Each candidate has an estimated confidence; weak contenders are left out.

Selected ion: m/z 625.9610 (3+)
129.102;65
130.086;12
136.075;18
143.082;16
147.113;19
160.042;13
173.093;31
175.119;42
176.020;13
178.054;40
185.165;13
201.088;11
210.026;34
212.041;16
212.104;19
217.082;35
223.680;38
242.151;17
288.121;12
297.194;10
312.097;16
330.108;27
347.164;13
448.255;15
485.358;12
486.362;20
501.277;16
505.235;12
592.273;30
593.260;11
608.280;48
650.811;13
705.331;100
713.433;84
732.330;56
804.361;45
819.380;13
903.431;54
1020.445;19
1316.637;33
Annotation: 175.119 is y1, 608.280 is y5, 705.331 is y6, 819.380 is y7, 1020.445 is y9, 1316.637 is y12, 143.082 is b2, 212.104 is b3-H2O, 288.121 is int. ASE, 297.194 is int. PAK
Candidates: {"AASEAEPAKNSNPSMTNR at M+1": "90%"}
Calculated mass: 1873.8588 Da | Backbone bonds with an ion: 7 of 17 | Protein: Eisosome protein SEG1 (SEG1, Q04279) | Position in protein: 901-918 | Organism: Saccharomyces cerevisiae | Stretches of unproven order: S3-E6, P7-K9, N10-S11, S14-N17

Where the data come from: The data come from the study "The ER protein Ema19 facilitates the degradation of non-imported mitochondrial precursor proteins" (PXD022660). The study covers Chlamydomonas reinhardtii and Saccharomyces cerevisiae. Sample details: material: cell lysate; medium: full medium with 2% glucose; extract: GFP-Trap co-immunoprecipitation, on-bead tryptic digest. The enzyme used for digestion was trypsin. The instrument in this experiment was Q Exactive HF. Note that fragments of known charge are reported as if singly charged.